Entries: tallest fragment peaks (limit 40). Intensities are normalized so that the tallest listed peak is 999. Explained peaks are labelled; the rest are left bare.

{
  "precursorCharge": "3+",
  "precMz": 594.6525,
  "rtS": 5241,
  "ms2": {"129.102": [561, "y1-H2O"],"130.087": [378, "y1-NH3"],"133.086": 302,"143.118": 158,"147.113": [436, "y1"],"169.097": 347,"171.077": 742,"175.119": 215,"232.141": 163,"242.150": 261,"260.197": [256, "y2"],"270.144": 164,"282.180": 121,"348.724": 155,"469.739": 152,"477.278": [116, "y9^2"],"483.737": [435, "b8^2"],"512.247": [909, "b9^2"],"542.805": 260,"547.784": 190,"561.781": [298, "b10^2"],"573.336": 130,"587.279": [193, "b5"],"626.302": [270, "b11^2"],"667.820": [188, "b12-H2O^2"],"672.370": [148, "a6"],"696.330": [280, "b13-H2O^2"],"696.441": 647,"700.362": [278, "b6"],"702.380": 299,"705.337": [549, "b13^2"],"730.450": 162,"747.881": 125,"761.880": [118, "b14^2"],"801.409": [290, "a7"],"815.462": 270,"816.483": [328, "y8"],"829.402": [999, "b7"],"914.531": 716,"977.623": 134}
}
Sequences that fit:
- SDREVLEHGVETGIIK, 0.99
Theoretical neutral mass: 1780.9319 Da
Intensity explained: 55%
Bond coverage: 10 of 15
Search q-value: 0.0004
Protein match: Cytochrome bc1 complex cytochrome b subunit (MSMEG_4263, A0R052)
Location: 436-451
Order not fixed by the main ion series: S1-V5, T12-G13

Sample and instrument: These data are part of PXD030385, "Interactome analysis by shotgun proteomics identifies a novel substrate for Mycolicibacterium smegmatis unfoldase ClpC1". The sample under study is from Mycolicibacterium smegmatis MC2 155. The protease used was trypsin. MS/MS acquired on Q Exactive.